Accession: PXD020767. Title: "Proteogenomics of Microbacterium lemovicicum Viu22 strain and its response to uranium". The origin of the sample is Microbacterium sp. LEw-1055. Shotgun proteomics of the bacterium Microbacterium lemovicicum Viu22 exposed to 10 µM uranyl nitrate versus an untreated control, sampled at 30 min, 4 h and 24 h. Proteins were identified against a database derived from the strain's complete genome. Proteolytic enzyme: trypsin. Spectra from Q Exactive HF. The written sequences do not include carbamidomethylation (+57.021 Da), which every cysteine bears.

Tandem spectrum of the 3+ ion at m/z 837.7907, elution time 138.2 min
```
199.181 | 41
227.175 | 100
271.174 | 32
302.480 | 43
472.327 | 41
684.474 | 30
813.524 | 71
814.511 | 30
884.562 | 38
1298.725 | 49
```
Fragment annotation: a(2) = 199.18; b(2) = 227.18; y(2)-NH3 = 271.17; y(4) = 472.33; y(6) = 684.47; y(7) = 813.52; y(8) = 884.56; y(12) = 1298.73
Peptide call: ILLADEATSALDPDTTAEVLALLR
Probability correct: 90%
Modified residues: none
Theoretical neutral mass: 2510.3479 Da
Intensity explained: 85%
Bonds covered: 6 of 23
Precursor neutral mass: 2510.350 Da
Order taken from the database: L3-D12, P13-T16, V19-L20, A21-R24